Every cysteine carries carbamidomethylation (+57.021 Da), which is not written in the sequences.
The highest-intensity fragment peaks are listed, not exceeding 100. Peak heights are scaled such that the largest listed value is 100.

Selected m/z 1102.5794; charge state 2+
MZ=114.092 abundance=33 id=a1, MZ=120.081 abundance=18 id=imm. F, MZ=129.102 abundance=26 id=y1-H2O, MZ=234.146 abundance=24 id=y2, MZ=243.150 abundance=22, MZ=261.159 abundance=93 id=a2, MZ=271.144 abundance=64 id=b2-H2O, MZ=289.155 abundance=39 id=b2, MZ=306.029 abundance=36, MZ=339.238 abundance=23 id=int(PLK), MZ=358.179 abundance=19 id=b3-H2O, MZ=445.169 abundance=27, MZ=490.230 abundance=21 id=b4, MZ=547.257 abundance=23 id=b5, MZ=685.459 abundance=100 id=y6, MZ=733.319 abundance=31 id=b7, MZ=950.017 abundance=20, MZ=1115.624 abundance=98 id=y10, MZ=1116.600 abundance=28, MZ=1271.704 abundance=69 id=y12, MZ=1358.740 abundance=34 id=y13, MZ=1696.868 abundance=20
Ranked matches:
1) (+42.01)-VFSNGADLSGVTEEAPLKLSK	0.40
Observed mass: 2203.144 Da

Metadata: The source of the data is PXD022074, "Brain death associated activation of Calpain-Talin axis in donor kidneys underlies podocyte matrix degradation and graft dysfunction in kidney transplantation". The sample was taken from Homo sapiens. Sample conditions: run type: fraction series; material: kidney cortex biopsy, pooled; fraction: gel slice 13. The proteins underwent trypsin digestion. What were the spectra measured on? Q Exactive HF.